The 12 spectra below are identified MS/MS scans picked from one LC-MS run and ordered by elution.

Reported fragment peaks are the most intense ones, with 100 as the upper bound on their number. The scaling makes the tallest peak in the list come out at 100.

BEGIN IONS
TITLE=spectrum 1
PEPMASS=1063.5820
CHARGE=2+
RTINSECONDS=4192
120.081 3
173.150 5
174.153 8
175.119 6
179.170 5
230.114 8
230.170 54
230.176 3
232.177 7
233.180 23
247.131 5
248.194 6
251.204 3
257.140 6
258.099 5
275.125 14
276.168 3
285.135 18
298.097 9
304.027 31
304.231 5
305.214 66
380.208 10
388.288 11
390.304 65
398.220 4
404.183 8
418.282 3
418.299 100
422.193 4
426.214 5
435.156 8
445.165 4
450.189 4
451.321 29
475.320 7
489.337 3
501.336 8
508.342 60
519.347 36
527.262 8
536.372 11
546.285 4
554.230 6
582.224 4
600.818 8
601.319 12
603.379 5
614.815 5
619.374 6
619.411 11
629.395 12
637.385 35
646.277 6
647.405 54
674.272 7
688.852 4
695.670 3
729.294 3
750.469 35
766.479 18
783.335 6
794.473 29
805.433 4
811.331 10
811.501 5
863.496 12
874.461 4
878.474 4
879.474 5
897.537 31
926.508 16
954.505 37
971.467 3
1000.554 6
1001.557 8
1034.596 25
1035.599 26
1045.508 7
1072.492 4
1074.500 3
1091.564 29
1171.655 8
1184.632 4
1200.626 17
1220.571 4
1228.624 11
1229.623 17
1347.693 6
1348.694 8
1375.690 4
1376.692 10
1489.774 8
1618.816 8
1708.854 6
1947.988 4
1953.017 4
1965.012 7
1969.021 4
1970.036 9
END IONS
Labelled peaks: 451.321 [y1], 508.342 [y2], 637.385 [y3], 750.469 [y4], 897.537 [y5], 1034.596 [y6], 1171.655 [y7], 418.299 [b1], 519.347 [b2], 647.405 [b3], 794.473 [b4], 954.505 [b5], 1091.564 [b6], 546.285 [b6^2+], 1228.624 [b7], 614.815 [b7^2+], 1375.690 [b8], 619.374 [y3-H2O], 501.336 [b2-H2O], 629.395 [b3-H2O], 390.304 [a1], 619.411 [a3], 766.479 [a4], 926.508 [a5], 1200.626 [a7], 1347.693 [a8], 230.114 [internal TQ], 247.131 [internal HH-CO], 257.140 [internal HF-CO], 275.125 [internal HH], 285.135 [internal HF], 298.097 [internal C[Carbamidomethyl]H], 398.220 [internal HFL], 422.193 [internal HHF], 435.156 [internal C[Carbamidomethyl]HH], 445.165 [internal FC[Carbamidomethyl]H], 527.262 [internal HFLE], 582.224 [internal FC[Carbamidomethyl]HH], 120.081 [imm(F)], 305.214 [intact tag], 1035.599 [y6 M+1], 1229.623 [b7 M+1], 1348.694 [a8 M+1], 1376.692 [b8 M+1]
Proposed sequence: [TMTpro]-ITQFC[Carbamidomethyl]HHFLEGK[TMTpro] at M+1 (prob. 99%)
Chemical formula: C85[13C]14H151N21[15N]4O24S
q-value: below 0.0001
Taxon: Rattus norvegicus

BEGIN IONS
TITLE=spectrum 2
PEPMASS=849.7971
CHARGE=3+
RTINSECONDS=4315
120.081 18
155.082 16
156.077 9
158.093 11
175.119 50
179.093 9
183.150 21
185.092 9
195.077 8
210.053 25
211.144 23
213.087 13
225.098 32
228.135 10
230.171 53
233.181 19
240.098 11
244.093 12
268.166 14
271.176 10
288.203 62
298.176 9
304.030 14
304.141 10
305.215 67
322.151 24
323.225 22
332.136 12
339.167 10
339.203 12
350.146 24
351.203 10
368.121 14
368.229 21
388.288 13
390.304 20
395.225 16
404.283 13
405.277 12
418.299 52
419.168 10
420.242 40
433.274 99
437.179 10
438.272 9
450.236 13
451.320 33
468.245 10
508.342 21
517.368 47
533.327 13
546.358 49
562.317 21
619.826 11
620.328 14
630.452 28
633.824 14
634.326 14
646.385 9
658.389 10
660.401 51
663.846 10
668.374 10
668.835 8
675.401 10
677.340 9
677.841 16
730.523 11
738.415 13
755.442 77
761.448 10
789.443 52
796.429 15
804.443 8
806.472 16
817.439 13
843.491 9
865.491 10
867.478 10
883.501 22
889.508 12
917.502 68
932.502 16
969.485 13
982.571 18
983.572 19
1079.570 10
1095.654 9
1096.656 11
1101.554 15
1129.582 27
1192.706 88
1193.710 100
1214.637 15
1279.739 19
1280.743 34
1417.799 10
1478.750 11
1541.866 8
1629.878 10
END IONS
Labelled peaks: 175.119 [y1], 288.203 [y2], 658.389 [y6], 755.442 [y7], 883.501 [y8], 982.571 [y9], 1095.654 [y10], 1192.706 [y11], 1279.739 [y12], 433.274 [b1], 546.358 [b2], 660.401 [b3], 789.443 [b4], 917.502 [b5], 1129.582 [b7], 633.824 [b8^2+], 677.340 [b9^2+], 158.093 [y1-NH3], 271.176 [y2-NH3], 738.415 [y7-NH3], 865.491 [y8-H2O], 405.277 [a1], 761.448 [a4], 889.508 [a5], 268.166 [internal PGL], 298.176 [internal SPL], 304.141 [internal HSP-H2O], 322.151 [internal HSP], 339.203 [internal PGLA], 350.146 [internal PDH], 437.179 [internal PDHS], 438.272 [internal PLVQ], 468.245 [internal PGLAE], 305.215 [intact tag], 634.326 [b8^2+ M+1], 677.841 [b9^2+ M+1], 983.572 [y9 M+1], 1096.656 [y10 M+1], 1193.710 [y11 M+1], 1280.743 [y12 M+1]
Proposed sequence: [TMTpro]-QLNEQPDHSPLVQPGLAELR at M+2 (prob. 99%)
Chemical formula: C105[13C]7H182N30[15N]2O35
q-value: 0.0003
Taxon: Rattus norvegicus

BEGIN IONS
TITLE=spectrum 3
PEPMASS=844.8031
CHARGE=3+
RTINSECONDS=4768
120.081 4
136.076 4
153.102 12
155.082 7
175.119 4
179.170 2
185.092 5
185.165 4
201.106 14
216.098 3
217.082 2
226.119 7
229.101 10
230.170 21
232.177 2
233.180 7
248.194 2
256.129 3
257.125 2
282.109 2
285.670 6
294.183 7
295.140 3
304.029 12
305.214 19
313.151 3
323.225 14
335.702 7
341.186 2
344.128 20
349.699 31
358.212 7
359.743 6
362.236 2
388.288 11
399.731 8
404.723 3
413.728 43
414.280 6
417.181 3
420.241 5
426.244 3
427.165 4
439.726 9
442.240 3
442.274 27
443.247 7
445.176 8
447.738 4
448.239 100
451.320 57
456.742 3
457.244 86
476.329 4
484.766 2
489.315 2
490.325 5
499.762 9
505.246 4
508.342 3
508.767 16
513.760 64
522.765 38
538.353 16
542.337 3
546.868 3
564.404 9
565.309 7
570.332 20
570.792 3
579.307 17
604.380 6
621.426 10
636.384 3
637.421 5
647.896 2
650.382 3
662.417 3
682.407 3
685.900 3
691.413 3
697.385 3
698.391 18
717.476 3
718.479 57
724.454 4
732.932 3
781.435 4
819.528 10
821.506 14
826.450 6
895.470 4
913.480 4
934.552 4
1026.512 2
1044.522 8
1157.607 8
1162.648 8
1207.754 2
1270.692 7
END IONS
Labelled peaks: 451.320 [y1], 564.404 [y2], 621.426 [y3], 718.479 [y4], 359.743 [y4^2+], 819.528 [y5], 934.552 [y6], 1162.648 [y8], 697.385 [y16^3+], 442.274 [b1], 570.332 [b2], 285.670 [b2^2+], 698.391 [b3], 349.699 [b3^2+], 826.450 [b4], 413.728 [b4^2+], 913.480 [b5], 457.244 [b5^2+], 1044.522 [b6], 522.765 [b6^2+], 1157.607 [b7], 579.307 [b7^2+], 1270.692 [b8], 341.186 [b3-NH3^2+], 404.723 [b4-H2O^2+], 895.470 [b5-H2O], 448.239 [b5-H2O^2+], 1026.512 [b6-H2O], 513.760 [b6-H2O^2+], 570.792 [b7-NH3^2+], 414.280 [a1], 542.337 [a2], 155.082 [internal PG], 201.106 [internal PM-CO], 216.098 [internal QS], 217.082 [internal DT], 229.101 [internal PM], 256.129 [internal TPG], 257.125 [internal QQ], 344.128 [internal PMD], 445.176 [internal PMDT], 305.214 [intact tag]
Proposed sequence: [TMTpro]-HQQQSMLLVPMDTPGIK[TMTpro] at M+1 (prob. 99%)
Chemical formula: C99[13C]14H189N25[15N]4O31S2
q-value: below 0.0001
Taxon: Rattus norvegicus

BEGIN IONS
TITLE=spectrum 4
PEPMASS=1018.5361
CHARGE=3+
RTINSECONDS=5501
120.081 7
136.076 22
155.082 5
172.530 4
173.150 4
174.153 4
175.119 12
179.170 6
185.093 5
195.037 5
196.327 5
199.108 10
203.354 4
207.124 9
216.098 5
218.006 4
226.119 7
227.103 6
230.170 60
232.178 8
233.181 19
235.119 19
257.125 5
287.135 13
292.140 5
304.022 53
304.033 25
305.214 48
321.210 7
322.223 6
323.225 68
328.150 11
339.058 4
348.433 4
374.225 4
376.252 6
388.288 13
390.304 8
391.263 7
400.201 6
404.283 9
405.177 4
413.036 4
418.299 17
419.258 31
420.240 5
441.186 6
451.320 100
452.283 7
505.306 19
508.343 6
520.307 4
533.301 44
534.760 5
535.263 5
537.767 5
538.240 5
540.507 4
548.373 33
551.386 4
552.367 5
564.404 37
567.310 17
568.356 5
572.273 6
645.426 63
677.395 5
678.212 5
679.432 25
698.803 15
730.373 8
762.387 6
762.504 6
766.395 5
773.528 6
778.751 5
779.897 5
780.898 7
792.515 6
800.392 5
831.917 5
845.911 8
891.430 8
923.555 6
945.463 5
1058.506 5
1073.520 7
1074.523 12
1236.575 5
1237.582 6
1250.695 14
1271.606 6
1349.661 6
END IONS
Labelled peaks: 451.320 [y1], 548.373 [y2], 645.426 [y3], 452.283 [b1], 567.310 [b2], 730.373 [b3], 945.463 [b5], 1073.520 [b6], 1236.575 [b7], 1349.661 [b8], 292.140 [internal PHG], 120.081 [imm(F)], 136.076 [imm(Y)], 305.214 [intact tag], 1074.523 [b6 M+1], 1237.582 [b7 M+1]
Proposed sequence: [TMTpro]-FDYSQQYIPHGYM[Oxidation]ELTIPPK[TMTpro] at M+2 (prob. 98%)
Chemical formula: C130[13C]14H213N27[15N]4O39S
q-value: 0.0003
Taxon: Rattus norvegicus

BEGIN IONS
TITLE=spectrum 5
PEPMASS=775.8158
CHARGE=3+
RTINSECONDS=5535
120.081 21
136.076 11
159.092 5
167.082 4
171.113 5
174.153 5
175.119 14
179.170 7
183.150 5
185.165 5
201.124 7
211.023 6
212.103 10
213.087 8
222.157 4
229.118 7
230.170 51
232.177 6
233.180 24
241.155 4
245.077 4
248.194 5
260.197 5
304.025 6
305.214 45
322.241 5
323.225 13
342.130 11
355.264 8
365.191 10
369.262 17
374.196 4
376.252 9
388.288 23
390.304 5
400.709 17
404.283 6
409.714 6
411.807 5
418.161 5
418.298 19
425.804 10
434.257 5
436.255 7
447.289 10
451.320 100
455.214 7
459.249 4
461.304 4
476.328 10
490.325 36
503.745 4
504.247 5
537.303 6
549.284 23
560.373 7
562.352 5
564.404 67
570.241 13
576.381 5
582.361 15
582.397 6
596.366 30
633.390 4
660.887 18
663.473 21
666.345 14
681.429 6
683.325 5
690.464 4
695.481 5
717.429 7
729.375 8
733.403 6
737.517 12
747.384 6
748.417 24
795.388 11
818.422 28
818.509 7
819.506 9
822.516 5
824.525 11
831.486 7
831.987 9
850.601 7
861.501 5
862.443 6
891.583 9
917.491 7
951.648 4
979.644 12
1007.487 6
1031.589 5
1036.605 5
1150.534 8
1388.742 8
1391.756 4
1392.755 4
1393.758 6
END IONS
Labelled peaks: 451.320 [y1], 564.404 [y2], 663.473 [y3], 891.583 [y5], 737.517 [b1], 369.262 [b1^2+], 850.601 [b2], 425.804 [b2^2+], 979.644 [b3], 490.325 [b3^2+], 596.366 [b5^2+], 660.887 [b6^2+], 717.429 [b7^2+], 831.486 [b9^2+], 951.648 [a3], 342.130 [internal EPD], 455.214 [internal LEPD], 570.241 [internal PDELD], 683.325 [internal PDELDL], 305.214 [intact tag], 831.987 [b9^2+ M+1]
Proposed sequence: [TMTpro]-K[TMTpro]LEPDELDLVLK[TMTpro] at M+1 (prob. 99%)
Chemical formula: C88[13C]21H185N17[15N]6O30
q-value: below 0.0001

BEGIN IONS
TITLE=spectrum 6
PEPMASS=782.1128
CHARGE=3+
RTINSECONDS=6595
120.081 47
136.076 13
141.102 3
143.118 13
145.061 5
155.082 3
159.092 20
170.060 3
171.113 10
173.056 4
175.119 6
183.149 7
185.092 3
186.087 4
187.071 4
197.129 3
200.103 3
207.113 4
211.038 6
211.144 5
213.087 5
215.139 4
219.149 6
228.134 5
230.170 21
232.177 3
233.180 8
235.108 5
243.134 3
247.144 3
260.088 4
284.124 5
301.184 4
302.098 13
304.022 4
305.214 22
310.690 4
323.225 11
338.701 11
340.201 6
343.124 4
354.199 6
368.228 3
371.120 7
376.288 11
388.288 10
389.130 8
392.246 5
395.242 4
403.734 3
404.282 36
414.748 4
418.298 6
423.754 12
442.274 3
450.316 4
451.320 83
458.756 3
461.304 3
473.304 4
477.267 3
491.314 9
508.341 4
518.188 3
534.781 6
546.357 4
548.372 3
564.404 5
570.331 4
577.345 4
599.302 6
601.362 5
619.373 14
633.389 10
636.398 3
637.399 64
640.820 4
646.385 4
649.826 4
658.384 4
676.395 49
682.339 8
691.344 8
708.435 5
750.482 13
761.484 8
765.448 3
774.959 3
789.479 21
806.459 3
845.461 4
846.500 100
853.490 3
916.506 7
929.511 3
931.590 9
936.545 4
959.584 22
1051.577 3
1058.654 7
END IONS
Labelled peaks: 451.320 [y1], 637.399 [y2], 750.482 [y3], 936.545 [y5], 1051.577 [y6], 404.282 [b1], 491.314 [b2], 619.373 [b3], 676.395 [b4], 789.479 [b5], 846.500 [b6], 959.584 [b7], 1058.654 [b8], 310.690 [y2-NH3^2+], 473.304 [b2-H2O], 601.362 [b3-H2O], 658.384 [b4-H2O], 376.288 [a1], 761.484 [a5], 931.590 [a7], 143.118 [internal GL-CO], 145.061 [internal N[Deamidated]G-CO], 171.113 [internal GL], 173.056 [internal N[Deamidated]G], 186.087 [internal QG], 187.071 [internal GE], 207.113 [internal FS-CO], 215.139 [internal EI-CO], 219.149 [internal VF-CO], 228.134 [internal GLG], 235.108 [internal FS], 243.134 [internal EI], 247.144 [internal VF], 260.088 [internal SN[Deamidated]G], 302.098 [internal N[Deamidated]GE], 389.130 [internal SN[Deamidated]GE], 120.081 [imm(F)], 159.092 [imm(W)], 305.214 [intact tag]
Proposed sequence: [TMTpro]-VSQGLGIVFSN[Deamidated]GEIWK[TMTpro] at M+1 (prob. 90%)
Chemical formula: C96[13C]14H173N21[15N]4O30

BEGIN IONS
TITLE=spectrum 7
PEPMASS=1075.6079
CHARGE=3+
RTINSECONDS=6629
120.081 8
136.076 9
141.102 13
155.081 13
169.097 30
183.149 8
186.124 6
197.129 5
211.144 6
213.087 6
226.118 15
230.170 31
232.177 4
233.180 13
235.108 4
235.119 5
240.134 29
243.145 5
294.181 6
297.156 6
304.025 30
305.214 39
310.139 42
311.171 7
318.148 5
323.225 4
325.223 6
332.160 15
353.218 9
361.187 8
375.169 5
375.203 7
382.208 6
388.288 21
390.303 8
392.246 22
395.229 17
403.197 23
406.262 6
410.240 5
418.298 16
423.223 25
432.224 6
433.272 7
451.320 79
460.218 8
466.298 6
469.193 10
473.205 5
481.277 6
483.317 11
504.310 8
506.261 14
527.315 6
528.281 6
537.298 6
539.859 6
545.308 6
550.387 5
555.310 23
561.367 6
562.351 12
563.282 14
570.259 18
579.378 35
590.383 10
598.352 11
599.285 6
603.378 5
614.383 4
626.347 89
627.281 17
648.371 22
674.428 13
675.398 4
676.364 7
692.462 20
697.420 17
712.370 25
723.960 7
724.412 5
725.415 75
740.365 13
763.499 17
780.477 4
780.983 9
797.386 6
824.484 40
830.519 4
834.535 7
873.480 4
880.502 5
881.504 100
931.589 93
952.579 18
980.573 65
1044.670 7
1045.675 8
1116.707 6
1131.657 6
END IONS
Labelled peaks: 451.320 [y1], 579.378 [y2], 692.462 [y3], 763.499 [y4], 834.535 [y5], 931.589 [y6], 466.298 [y6^2+], 1044.670 [y7], 392.246 [b1], 555.310 [b2], 626.347 [b3], 725.415 [b4], 824.484 [b5], 881.504 [b6], 980.573 [b7], 561.367 [y2-H2O], 562.351 [y2-NH3], 537.298 [b2-H2O], 527.315 [a2], 598.352 [a3], 697.420 [a4], 952.579 [a7], 141.102 [internal PA-CO], 155.081 [internal GP], 169.097 [internal PA], 183.149 [internal IP-CO], 197.129 [internal VP], 211.144 [internal IP], 213.087 [internal PD], 226.118 [internal GPA], 235.108 [internal YA], 240.134 [internal PAA], 294.181 [internal VPP], 310.139 [internal PPD], 318.148 [internal IM[Oxidation]G], 332.160 [internal PAY], 353.218 [internal VGVP], 375.169 [internal M[Oxidation]GIG], 403.197 [internal PAYA], 423.223 [internal PPDI], 473.205 [internal PDIM[Oxidation]], 481.277 [internal PAALQ], 570.259 [internal PPDIM[Oxidation]], 627.281 [internal PPDIM[Oxidation]G], 136.076 [imm(Y)], 305.214 [intact tag], 1045.675 [y7 M+1]
Proposed sequence: [TMTpro]-SYAVVGVPPDIM[Oxidation]GIGPAYAIPAALQK[TMTpro] at M+2 (prob. 98%)
Chemical formula: C137[13C]14H242N30[15N]4O40S
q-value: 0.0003

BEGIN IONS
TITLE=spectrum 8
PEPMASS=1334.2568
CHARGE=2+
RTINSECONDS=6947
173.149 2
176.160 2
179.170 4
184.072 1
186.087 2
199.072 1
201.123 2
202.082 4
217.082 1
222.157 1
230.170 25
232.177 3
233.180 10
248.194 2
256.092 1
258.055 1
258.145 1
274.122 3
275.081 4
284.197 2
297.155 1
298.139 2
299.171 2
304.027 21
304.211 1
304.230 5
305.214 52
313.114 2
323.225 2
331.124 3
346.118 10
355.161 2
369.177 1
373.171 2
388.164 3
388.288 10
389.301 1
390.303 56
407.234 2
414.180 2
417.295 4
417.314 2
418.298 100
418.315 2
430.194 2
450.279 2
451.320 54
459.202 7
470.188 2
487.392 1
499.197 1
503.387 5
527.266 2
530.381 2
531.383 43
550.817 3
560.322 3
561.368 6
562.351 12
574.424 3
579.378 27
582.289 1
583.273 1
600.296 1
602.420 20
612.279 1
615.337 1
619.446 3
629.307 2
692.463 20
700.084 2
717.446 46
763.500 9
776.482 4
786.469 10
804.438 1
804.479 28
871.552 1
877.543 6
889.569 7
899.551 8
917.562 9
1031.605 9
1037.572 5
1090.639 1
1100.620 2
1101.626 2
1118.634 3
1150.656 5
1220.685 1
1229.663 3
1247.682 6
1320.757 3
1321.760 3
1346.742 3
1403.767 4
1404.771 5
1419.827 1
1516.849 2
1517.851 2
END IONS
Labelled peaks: 451.320 [y1], 579.378 [y2], 692.463 [y3], 763.500 [y4], 877.543 [y5], 1037.572 [y6], 1150.656 [y7], 1320.757 [y9], 1419.827 [y10], 418.298 [b1], 531.383 [b2], 602.420 [b3], 717.446 [b4], 804.479 [b5], 917.562 [b6], 1031.605 [b7], 1118.634 [b8], 1247.682 [b9], 1346.742 [b10], 1403.767 [b11], 1516.849 [b12], 561.368 [y2-H2O], 562.351 [y2-NH3], 786.469 [b5-H2O], 899.551 [b6-H2O], 1100.620 [b8-H2O], 1229.663 [b9-H2O], 390.303 [a1], 503.387 [a2], 574.424 [a3], 776.482 [a5], 889.569 [a6], 1090.639 [a8], 184.072 [internal NS-H2O], 186.087 [internal NA], 199.072 [internal SE-H2O], 201.123 [internal SI], 202.082 [internal NS], 217.082 [internal SE], 274.122 [internal LC[Carbamidomethyl]], 275.081 [internal C[Carbamidomethyl]N], 284.197 [internal GIL], 299.171 [internal NAL], 313.114 [internal NSE-H2O], 331.124 [internal NSE], 346.118 [internal C[Carbamidomethyl]NA], 373.171 [internal SEVG], 388.164 [internal LC[Carbamidomethyl]N], 430.194 [internal DSIN], 459.202 [internal LC[Carbamidomethyl]NA], 305.214 [intact tag], 1101.626 [b8-H2O M+1], 1321.760 [y9 M+1], 1404.771 [b11 M+1], 1517.851 [b12 M+1]
Proposed sequence: [TMTpro]-ILADSINSEVGILC[Carbamidomethyl]NALQK[TMTpro] at M+1 (prob. 99%)
Chemical formula: C104[13C]14H202N26[15N]4O36S
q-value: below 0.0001
Taxon: Rattus norvegicus

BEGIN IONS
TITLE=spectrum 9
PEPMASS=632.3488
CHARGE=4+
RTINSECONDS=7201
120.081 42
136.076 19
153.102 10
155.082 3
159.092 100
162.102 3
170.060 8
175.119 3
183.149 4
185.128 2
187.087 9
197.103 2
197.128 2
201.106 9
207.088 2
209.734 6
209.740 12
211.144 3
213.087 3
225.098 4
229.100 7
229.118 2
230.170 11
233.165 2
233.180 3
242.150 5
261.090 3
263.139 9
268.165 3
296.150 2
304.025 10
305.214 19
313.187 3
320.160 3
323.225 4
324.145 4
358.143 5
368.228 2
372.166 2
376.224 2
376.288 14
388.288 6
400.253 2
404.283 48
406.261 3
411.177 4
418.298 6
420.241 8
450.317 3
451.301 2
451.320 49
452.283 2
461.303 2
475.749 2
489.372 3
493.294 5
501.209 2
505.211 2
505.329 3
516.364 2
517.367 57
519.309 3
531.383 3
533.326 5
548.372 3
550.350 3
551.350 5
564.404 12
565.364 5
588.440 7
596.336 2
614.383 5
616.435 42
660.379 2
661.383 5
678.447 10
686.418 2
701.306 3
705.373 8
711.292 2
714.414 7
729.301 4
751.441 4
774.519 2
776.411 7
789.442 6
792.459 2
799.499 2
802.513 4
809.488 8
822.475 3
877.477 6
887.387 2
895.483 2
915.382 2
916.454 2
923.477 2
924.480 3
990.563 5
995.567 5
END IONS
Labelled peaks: 451.320 [y1], 564.404 [y2], 678.447 [y3], 809.488 [y4], 995.567 [y5], 404.283 [b1], 517.367 [b2], 616.435 [b3], 802.513 [b4], 792.459 [y4-NH3], 376.288 [a1], 489.372 [a2], 588.440 [a3], 774.519 [a4], 197.103 [internal SH-CO], 201.106 [internal PM-CO], 207.088 [internal SH-H2O], 225.098 [internal SH], 229.100 [internal PM], 261.090 [internal ME], 296.150 [internal HW-CO], 324.145 [internal HW], 358.143 [internal PME], 372.166 [internal FSH], 411.177 [internal SHW], 501.209 [internal EFSH], 505.211 [internal PMEF], 729.301 [internal PMEFSH], 120.081 [imm(F)], 159.092 [imm(W)], 305.214 [intact tag]
Proposed sequence: [TMTpro]-VLVWPMEFSHWMNIK[TMTpro] at M+1 (prob. 99%)
Chemical formula: C108[13C]14H183N23[15N]4O26S2
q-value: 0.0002

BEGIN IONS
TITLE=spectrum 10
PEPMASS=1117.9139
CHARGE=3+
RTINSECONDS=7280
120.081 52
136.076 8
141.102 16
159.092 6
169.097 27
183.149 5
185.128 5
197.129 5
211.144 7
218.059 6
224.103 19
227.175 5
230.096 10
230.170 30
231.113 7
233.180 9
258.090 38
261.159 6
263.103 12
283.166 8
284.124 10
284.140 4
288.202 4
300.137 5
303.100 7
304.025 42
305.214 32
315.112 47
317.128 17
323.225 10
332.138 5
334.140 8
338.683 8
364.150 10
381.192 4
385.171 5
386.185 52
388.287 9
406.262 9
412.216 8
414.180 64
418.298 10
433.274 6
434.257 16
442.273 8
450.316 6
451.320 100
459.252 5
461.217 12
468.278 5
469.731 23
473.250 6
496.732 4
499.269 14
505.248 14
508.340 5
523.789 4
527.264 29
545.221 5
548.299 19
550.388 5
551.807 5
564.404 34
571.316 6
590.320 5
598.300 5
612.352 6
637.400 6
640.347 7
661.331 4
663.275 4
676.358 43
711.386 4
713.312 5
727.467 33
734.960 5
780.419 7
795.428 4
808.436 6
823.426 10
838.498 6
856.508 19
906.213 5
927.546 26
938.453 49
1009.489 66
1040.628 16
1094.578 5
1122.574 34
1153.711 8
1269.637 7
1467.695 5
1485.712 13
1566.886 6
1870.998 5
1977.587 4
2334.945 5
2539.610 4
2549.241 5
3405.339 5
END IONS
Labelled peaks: 451.320 [y1], 564.404 [y2], 727.467 [y3], 856.508 [y4], 927.546 [y5], 1040.628 [y6], 1153.711 [y7], 1566.886 [y11], 434.257 [b1], 548.299 [b2], 676.358 [b3], 823.426 [b4], 938.453 [b5], 1009.489 [b6], 1122.574 [b7], 1269.637 [b8], 1485.712 [b10], 838.498 [y4-H2O], 1467.695 [b10-H2O], 406.262 [a1], 795.428 [a4], 1094.578 [a7], 141.102 [internal PA-CO], 169.097 [internal PA], 185.128 [internal AL], 218.059 [internal C[Carbamidomethyl]G], 227.175 [internal IL], 230.096 [internal PC[Carbamidomethyl]-CO], 258.090 [internal PC[Carbamidomethyl]], 261.159 [internal LF], 263.103 [internal FD], 284.124 [internal DPA], 300.137 [internal PAM], 315.112 [internal PC[Carbamidomethyl]G], 317.128 [internal C[Carbamidomethyl]GV], 334.140 [internal FDA], 364.150 [internal FTD], 385.171 [internal TDPA], 414.180 [internal PC[Carbamidomethyl]GV], 527.264 [internal PC[Carbamidomethyl]GVI], 640.347 [internal PC[Carbamidomethyl]GVIL], 120.081 [imm(F)], 136.076 [imm(Y)], 305.214 [intact tag]
Proposed sequence: [TMTpro]-ENQFDALFTDPAMPC[Carbamidomethyl]GVILAEYLK[TMTpro] at M+1 (prob. 99%)
Chemical formula: C140[13C]14H238N30[15N]4O44S2
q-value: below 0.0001

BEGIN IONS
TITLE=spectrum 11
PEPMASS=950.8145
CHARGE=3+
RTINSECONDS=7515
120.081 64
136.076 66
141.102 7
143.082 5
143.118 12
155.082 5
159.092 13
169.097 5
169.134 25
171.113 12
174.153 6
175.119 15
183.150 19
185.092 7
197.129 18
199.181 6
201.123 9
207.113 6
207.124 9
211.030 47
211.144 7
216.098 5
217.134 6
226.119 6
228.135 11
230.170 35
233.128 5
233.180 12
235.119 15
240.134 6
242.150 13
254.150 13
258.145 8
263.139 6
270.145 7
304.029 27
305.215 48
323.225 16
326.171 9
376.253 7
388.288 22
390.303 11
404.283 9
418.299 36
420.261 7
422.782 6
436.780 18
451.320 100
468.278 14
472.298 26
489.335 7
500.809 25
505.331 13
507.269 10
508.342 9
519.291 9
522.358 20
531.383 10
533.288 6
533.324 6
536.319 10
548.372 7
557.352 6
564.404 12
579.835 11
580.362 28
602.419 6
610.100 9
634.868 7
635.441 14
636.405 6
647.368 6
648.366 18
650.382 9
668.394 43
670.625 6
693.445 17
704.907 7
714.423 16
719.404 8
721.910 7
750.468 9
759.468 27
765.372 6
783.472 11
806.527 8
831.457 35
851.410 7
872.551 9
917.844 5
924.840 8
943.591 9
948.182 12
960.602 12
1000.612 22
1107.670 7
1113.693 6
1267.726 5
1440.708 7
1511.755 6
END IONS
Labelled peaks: 175.119 [y1], 507.269 [y5], 1440.708 [y13], 1511.755 [y14], 418.299 [b1], 505.331 [b2], 668.394 [b3], 831.457 [b4], 533.288 [b6^2+], 650.382 [b3-H2O], 390.303 [a1], 120.081 [imm(F)], 136.076 [imm(Y)], 305.215 [intact tag]
Proposed sequence: [TMTpro]-LSYYPHC[Carbamidomethyl]LASFTELVQEAFGGR at M+1 (prob. 90%)
Chemical formula: C124[13C]7H194N30[15N]2O37S
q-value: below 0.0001
Taxon: Rattus norvegicus

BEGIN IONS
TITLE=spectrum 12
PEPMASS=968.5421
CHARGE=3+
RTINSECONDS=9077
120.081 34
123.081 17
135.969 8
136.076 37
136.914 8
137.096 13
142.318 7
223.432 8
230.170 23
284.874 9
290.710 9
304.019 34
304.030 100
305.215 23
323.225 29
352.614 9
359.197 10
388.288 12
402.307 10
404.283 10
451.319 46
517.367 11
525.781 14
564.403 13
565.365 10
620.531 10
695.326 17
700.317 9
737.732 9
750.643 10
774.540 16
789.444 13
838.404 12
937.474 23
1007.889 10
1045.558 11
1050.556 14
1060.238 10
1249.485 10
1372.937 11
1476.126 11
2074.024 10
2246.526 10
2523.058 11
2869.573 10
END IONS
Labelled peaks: 451.319 [y1], 564.403 [y2], 774.540 [y4], 838.404 [b6], 937.474 [b7], 1050.556 [b8], 136.076 [imm(Y)], 305.215 [intact tag]
Proposed sequence: [TMTpro]-GC[Carbamidomethyl]ASTGVIMSVNNSLYLGPILK[TMTpro] at M+1 (prob. 90%)
Chemical formula: C116[13C]14H218N28[15N]4O37S2
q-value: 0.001
Taxon: Rattus norvegicus

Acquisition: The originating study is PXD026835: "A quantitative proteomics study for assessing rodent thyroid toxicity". Species of origin: Rattus norvegicus. Tissue lysed in RIPA buffer with inhibitors; SP3 digestion with trypsin; TMTpro 16-plex labelling; two fractions; nano-LC (UltiMate 3000, NanoMate ESI) on Q Exactive HF, top-15 data-dependent acquisition. Sample details: strain: Wistar (RjHan:WI), male; material: liver; fraction: 1. The peptides result from digestion with trypsin. Run on Q Exactive HF, fragmented with HCD.